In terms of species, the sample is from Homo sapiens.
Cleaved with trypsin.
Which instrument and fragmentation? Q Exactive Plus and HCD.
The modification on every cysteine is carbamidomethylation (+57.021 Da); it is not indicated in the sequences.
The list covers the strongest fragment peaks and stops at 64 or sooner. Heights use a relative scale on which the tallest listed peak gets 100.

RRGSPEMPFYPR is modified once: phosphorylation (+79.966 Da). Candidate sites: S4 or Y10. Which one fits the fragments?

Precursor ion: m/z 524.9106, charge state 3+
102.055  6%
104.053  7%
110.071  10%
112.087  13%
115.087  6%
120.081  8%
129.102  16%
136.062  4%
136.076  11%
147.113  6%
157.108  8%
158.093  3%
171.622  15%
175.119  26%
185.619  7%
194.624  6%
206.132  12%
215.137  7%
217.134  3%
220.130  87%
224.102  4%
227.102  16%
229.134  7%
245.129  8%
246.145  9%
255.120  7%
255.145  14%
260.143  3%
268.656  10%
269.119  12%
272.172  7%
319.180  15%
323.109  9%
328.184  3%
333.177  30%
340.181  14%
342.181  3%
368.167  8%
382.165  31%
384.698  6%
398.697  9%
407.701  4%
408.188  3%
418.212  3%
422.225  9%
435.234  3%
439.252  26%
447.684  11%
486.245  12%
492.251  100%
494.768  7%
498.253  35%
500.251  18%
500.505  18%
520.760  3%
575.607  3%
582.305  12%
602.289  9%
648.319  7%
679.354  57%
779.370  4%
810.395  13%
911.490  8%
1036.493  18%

Agreement with b6++ at 382.165, y5 at 679.354 and y8 at 1036.493 is found for S4 but not for Y10. The peptide is RRGS(ph)PEMPFYPR, with the modification on S4.

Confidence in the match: 0.99
Peaks accounted for:
102.055 → immonium E
104.053 → immonium M
112.087 → immonium R-NH3
120.081 → immonium F
136.076 → immonium Y
157.108 → b2++
158.093 → y1-NH3
175.119 → y1
185.619 → b3++
217.134 → int. PF-CO
220.130 → b4-H3PO4++
227.102 → int. PE
245.129 → int. PF
255.145 → y2-NH3
268.656 → b5-H3PO4++
269.119 → b4++
272.172 → y2
333.177 → b6-H3PO4++
340.181 → y5++
382.165 → b6++
398.697 → b7-H3PO4++
418.212 → y3-NH3
435.234 → y3
439.252 → b4-H3PO4
447.684 → b7++
492.251 → parent-H3PO4+++
520.760 → b9-H3PO4++
582.305 → y4
602.289 → b10-H3PO4++
679.354 → y5
810.395 → y6
1036.493 → y8